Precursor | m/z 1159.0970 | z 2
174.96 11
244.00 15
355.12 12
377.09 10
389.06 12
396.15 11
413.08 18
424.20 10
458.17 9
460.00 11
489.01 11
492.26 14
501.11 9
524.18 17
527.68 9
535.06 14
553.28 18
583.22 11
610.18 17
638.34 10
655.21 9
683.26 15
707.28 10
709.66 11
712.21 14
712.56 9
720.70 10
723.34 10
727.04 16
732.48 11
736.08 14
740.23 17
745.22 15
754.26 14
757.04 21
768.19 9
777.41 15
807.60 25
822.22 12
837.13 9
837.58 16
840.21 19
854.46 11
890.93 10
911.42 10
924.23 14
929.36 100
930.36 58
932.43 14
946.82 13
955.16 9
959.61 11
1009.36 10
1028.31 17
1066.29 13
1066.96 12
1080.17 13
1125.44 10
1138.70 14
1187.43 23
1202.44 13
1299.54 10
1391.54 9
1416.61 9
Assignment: AATLGGATFLDIAADPNLVEMAR
Confidence: 0.90
Alternative assignments: none
Chemical formula: C101H165N27O33S; Mass error: +0.5 ppm; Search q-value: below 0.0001; Protein match: DUF561 domain-containing protein (Tery_4571, Q10W27); Location: 37-59; Protein's organism: Trichodesmium erythraeum
Fragment matches:
mz,ion
174.96,y1
377.09,y3
929.36,y8
1299.54,y12
924.23,y17(2+)
244.00,b3
911.42,y8-18
396.15,b5-18
524.18,b7-18
930.36,y8+i

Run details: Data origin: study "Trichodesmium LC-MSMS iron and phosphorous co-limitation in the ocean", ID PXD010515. Species of origin: Trichodesmium erythraeum IMS101. Sample conditions: strain: IMS101. Digestion: trypsin. The mass spectrometer used for acquisition was Orbitrap Fusion. The fragment scans are low resolution (about ±0.5 m/z).